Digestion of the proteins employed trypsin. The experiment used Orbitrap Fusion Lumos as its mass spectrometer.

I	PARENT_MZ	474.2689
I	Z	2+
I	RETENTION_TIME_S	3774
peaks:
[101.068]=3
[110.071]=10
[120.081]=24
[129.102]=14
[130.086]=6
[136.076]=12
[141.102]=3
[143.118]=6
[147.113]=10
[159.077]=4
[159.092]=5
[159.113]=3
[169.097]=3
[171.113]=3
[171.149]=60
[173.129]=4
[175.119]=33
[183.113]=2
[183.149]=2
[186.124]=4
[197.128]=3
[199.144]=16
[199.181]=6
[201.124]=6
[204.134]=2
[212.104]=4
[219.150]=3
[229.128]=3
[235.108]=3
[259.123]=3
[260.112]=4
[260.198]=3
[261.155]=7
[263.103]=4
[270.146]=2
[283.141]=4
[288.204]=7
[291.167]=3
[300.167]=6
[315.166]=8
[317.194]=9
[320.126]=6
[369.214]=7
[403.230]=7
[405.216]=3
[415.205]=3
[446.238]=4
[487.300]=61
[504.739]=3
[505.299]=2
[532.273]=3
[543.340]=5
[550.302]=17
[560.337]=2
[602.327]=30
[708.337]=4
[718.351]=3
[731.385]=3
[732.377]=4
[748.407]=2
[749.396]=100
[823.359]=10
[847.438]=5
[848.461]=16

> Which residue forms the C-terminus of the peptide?
R = arginine.

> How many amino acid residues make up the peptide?
9 residues long.

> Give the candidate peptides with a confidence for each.
VVFDGIAAR
Estimated confidence: 0.99

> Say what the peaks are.
- 749.40: y7
- 487.30: y5
- 171.15: a2
- 175.12: y1
- 602.33: y6
- 120.08: immonium F
- 848.46: y8
- 199.14: b2
- 317.19: y3
- 300.17: y3-NH3
- 320.13: FDG internal
- 143.12: GI-CO internal
- 263.10: FD internal
- 171.11: GI internal
- 235.11: FD-CO internal
- 229.13: y2-NH3
- 731.39: y7-H2O

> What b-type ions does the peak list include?
b2.

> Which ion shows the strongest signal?
That's y7 at m/z 749.396, in other words the last 7 residues (FDGIAAR), charge 1+.

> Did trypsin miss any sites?
No, none.

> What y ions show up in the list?
y1, y3, y5, y6, y7 and y8.